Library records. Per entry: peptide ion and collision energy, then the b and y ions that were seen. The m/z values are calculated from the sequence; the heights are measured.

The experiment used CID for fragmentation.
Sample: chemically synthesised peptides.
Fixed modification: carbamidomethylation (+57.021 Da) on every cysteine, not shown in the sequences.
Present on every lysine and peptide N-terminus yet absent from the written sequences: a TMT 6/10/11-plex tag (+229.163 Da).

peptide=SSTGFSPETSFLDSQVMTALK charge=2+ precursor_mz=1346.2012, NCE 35
1106.6440   100 = y8 | 1022.4992   60 = b8 | 796.4039   55 = b6 | 1585.7583   53 = b13 | 709.3718   40 = b5 | 1221.6710   33 = y9 | 792.4851   31 = y5 | 562.3034   27 = b4 |
1123.5469   25 = b9 | 1210.5789   23 = b10 | 661.4446   22 = y4 | 1568.8556   22 = y12 | 1672.7904   22 = b14 | 489.3598   20 = y2 | 560.3969   20 = y3 | 891.5535   20 = y6 |
1019.6121   19 = y7 | 1144.5878   17 = y19^2 | 1481.8235   17 = y11 | 1188.1038   16 = y20^2 | 948.5029   14 = y15^2 | 1065.5531   13 = y17^2 | 1895.9985   13 = y15 | 505.2820   12 = b3 |
1669.9032   12 = y13 | 1800.8490   11 = b15 | 893.4566   10 = b7 | 1094.0638   10 = y18^2 | 1470.7314   10 = b12 | 899.9766   8 = y14^2 | 1899.9174   8 = b16 | 376.2757   7 = y1 |
1334.7551   7 = y10 | 1357.6473   7 = b11 | 835.4553   6 = y13^2 | 992.0189   6 = y16^2 | 1983.0306   6 = y16 | 741.4154   4 = y11^2 | 784.9314   4 = y12^2 | 404.2343   2 = b2 |
667.8812   2 = y10^2 | 1798.9458   2 = y14

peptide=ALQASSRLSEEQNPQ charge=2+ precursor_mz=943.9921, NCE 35
822.4312   100 = b13^2 | 870.9575   38 = b14^2 | 701.3804   28 = b11^2 | 1643.8550   25 = b13 | 765.4097   19 = b12^2 | 636.8591   15 = b10^2 | 542.3500   11 = b3 | 1529.8121   11 = b12 |
613.3871   10 = b4 | 793.8921   10 = y14^2 | 1272.7109   10 = b10 | 1274.5972   10 = y11 | 1345.6343   10 = y12 | 1401.7535   10 = b11 | 700.4191   8 = b5 | 744.3159   7 = y6 |
831.3479   7 = y7 | 1473.6929   7 = y13 | 1056.6364   6 = b8 | 414.2914   4 = b2 | 737.3500   4 = y13^2 | 787.4511   4 = b6 | 1100.5331   4 = y9 | 1187.5651   4 = y10 |
1586.7769   4 = y14 | 301.2073   3 = b1 | 358.1721   3 = y3 | 472.2798   3 = b7^2 | 594.2862   3 = y10^2 | 1143.6683   3 = b9 | 486.2307   1 = y4 | 572.3378   1 = b9^2 |
615.2733   1 = y5 | 673.3207   1 = y12^2

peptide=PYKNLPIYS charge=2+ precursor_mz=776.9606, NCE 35
642.9077   100 = b7^2 | 537.8392   67 = b5^2 | 724.4393   52 = b8^2 | 1074.6711   26 = b5 | 481.2972   24 = b4^2 | 586.3656   19 = b6^2 | 961.5871   8 = b4 | 479.2500   6 = y4 |
847.5442   3 = b3 | 269.1132   2 = y2 | 1063.6349   2 = y7 | 490.2863   1 = b2 | 592.3341   1 = y5 | 1284.8080   1 = b7

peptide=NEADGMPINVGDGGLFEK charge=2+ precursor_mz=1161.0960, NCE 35
879.5137   100 = y6 | 659.3198   83 = b4 | 1474.8103   62 = y12 | 847.3817   58 = b6 | 1662.8723   48 = y14 | 1442.6783   47 = b12 | 1051.5621   39 = y8 | 716.3412   29 = b5 |
1270.6299   20 = b10 | 1264.6735   19 = y10 | 1057.5186   17 = b8 | 473.2557   11 = b2 | 544.2928   8 = b3 | 652.3867   8 = y3 | 1171.5615   8 = b9 | 376.2757   7 = y1 |
994.5406   6 = y7 | 1150.6306   6 = y9 | 505.3183   5 = y2 | 822.4922   5 = y5 | 1945.9163   5 = b17 | 765.4708   4 = y4 | 944.4345   4 = b7 | 344.2131   3 = b1 |
1327.6514   3 = b11 | 1605.8508   3 = y13 | 1777.8992   3 = y15 | 1848.9363   3 = y16 | 1377.7576   2 = y11 | 1499.6998   2 = b13 | 1669.8053   2 = b15 | 1816.8737   2 = b16 |
1556.7212   1 = b14

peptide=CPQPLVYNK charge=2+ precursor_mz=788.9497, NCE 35
1187.6986   100 = y8 | 962.5872   62 = y6 | 390.2009   59 = b1 | 653.3820   40 = y3 | 615.3122   33 = b3 | 924.5175   22 = b6 | 752.4504   15 = y4 | 825.4490   12 = b5 |
376.2757   11 = y1 | 490.3187   10 = y2 | 1087.5808   8 = b7 | 1201.6237   7 = b8 | 481.7972   5 = y6^2 | 594.3529   4 = y8^2 | 712.3650   3 = b4 | 1090.6458   3 = y7 |
487.2536   2 = b2 | 865.5345   2 = y5

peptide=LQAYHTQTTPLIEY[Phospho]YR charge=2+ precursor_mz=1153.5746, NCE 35
1033.4755   100 = y7 | 705.4133   50 = b4 | 842.4722   43 = b5 | 1464.6770   39 = y11 | 1134.5231   37 = y8 | 1071.5785   34 = b7 | 1273.6738   31 = b9 | 710.2545   30 = y4 |
1235.5708   29 = y9 | 542.3500   27 = b3 | 1596.8947   27 = b12 | 471.3128   25 = b2 | 943.5199   25 = b6 | 823.3386   17 = y5 | 1172.6261   16 = b8 | 1601.7360   14 = y12 |
581.2119   13 = y3 | 1725.9373   12 = b13 | 1764.7993   12 = y13 | 1483.8107   11 = b11 | 936.4227   9 = y6 | 1066.5188   8 = b15^2 | 1835.8364   7 = y14 | 982.4511   6 = y15^2 |
586.8167   5 = b8^2 | 742.4089   5 = b11^2 | 863.4723   4 = b13^2 | 1370.7266   4 = b10 | 343.2543   3 = b1 | 798.9510   3 = b12^2 | 801.3716   3 = y12^2 | 984.9871   3 = b14^2 |
1363.6294   2 = y10 | 1968.9669   2 = b14 | 338.1823   1 = y2 | 637.3406   1 = b9^2

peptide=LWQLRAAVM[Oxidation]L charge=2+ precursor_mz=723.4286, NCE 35
657.3922   100 = b3 | 584.3636   67 = b8^2 | 343.2543   33 = b1 | 1103.6030   33 = y9 | 534.8294   17 = b7^2

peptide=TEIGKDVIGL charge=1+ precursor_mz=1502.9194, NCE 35
1102.6509   100 = b6 | 1314.8033   67 = b8 | 1201.7192   54 = b7 | 1371.8248   22 = b9 | 987.6239   14 = b5 | 930.5822   9 = y7 | 1043.6663   9 = y8 | 1172.7089   5 = y9 |
873.5607   3 = y6 | 460.2605   2 = b2 | 573.3445   2 = b3 | 630.3660   1 = b4